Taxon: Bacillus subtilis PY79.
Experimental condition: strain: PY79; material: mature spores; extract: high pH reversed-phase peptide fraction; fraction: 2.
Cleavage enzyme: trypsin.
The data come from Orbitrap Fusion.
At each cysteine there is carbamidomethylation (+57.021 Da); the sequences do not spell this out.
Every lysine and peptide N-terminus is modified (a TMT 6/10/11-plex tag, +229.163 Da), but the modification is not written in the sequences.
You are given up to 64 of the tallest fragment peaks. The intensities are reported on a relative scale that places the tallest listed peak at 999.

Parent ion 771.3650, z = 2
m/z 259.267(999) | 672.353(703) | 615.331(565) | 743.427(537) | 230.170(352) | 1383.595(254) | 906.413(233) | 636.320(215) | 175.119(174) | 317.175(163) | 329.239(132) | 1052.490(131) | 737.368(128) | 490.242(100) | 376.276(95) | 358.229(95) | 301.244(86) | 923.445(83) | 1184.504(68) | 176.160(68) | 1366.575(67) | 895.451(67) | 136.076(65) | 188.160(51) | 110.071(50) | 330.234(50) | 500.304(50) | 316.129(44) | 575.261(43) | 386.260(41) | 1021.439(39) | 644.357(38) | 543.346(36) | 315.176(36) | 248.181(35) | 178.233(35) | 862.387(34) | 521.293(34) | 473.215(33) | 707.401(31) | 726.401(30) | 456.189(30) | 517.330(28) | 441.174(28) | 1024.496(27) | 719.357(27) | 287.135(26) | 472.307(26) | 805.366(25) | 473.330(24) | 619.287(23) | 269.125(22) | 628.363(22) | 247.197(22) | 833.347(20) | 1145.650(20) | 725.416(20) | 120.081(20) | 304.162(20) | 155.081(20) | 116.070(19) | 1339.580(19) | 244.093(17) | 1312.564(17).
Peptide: QYDTWEWER
Estimated confidence: near certain, 99%
Other contenders: none found
Mods: only the fixed ones | Formula: C68[13C]4H97N16[15N]O21 | Mass error: +0.3 ppm | Cleavages seen: 8 of 8 | Protein match: Oligoribonuclease NrnB (nrnB, O31824) | Protein positions: 143-151 | Residues whose order the peaks leave open: none
Fragment annotation:
m/z 259.267(999) ? | 672.353(703) ? | 615.331(565) ? | 743.427(537) ? | 230.170(352) cleaved tag | 1383.595(254) ? | 906.413(233) y6 | 636.320(215) b3 | 175.119(174) y1 | 317.175(163) ? | 329.239(132) ? | 1052.490(131) b6 | 737.368(128) b4 | 490.242(100) y3 | 376.276(95) ? | 358.229(95) b1 | 301.244(86) ? | 923.445(83) b5 | 1184.504(68) y8 | 176.160(68) ? | 1366.575(67) ? | 895.451(67) a5 | 136.076(65) Y immonium | 188.160(51) ? | 110.071(50) ? | 330.234(50) a1 | 500.304(50) ? | 316.129(44) ? | 575.261(43) ? | 386.260(41) ? | 1021.439(39) y7 | 644.357(38) ? | 543.346(36) ? | 315.176(36) ? | 248.181(35) ? | 178.233(35) ? | 862.387(34) ? | 521.293(34) b2 | 473.215(33) y3-17 | 707.401(31) ? | 726.401(30) ? | 456.189(30) ? | 517.330(28) ? | 441.174(28) ? | 1024.496(27) a6 | 719.357(27) b4-18 | 287.135(26) y2-17 | 472.307(26) ? | 805.366(25) y5 | 473.330(24) ? | 619.287(23) y4 | 269.125(22) ? | 628.363(22) ? | 247.197(22) ? | 833.347(20) ? | 1145.650(20) ? | 725.416(20) ? | 120.081(20) ? | 304.162(20) y2 | 155.081(20) ? | 116.070(19) ? | 1339.580(19) ? | 244.093(17) ? | 1312.564(17) ?.